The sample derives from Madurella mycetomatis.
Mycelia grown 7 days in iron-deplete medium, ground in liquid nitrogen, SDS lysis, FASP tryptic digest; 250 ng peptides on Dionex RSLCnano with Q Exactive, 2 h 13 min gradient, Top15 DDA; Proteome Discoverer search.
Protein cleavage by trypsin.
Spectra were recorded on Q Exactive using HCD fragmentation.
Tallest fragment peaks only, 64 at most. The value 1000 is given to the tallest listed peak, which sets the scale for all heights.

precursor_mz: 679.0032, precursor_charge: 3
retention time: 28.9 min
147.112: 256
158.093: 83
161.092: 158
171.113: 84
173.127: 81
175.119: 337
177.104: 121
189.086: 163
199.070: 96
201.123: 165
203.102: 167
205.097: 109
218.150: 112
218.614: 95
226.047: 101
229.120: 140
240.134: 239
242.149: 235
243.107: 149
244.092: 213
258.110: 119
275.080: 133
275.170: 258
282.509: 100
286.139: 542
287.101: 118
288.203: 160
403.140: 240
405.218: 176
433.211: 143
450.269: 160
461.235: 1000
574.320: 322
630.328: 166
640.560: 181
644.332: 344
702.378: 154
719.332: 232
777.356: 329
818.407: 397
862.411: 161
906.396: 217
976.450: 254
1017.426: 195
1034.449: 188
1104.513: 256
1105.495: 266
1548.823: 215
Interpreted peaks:
m/z 147.112: y1 +K
m/z 218.150: y2 +A
m/z 275.170: y3 +G
m/z 461.235: y5 +GE
m/z 574.320: y6 +I
m/z 702.378: y7 +Q
m/z 862.411: y8 +C(+57.02)
m/z 976.450: y9 +N
m/z 1104.513: y11 +GA
m/z 189.086: b2 +TS
m/z 719.332: b6
m/z 818.407: b7 +V
m/z 201.123: y2-NH3
m/z 161.092: a2
m/z 242.149: internal-IGA
m/z 243.107: internal-GAN
m/z 244.092: internal-GEG
m/z 258.110: internal-EGA
m/z 403.140: internal-NC(+57.02)Q
Top hit: TSIKEC(+57.02)VIGANC(+57.02)QIGEGAK (prob. 99%)
PTMs: carbamidomethylation on C6 and carbamidomethylation on C12; Elemental formula: C83H143N25O30S2; Mass error: +0.2 ppm; Share of listed intensity explained: 48%; Bonds covered: 12 of 18; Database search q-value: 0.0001; From protein: Mannose-1-phosphate guanyltransferase (MMYC01_202006, A0A175W5S9); Location: 451-469; Species: Madurella mycetomatis; Stretches of unproven order: T1-S2, I3-C6, G9-A10, G15-E16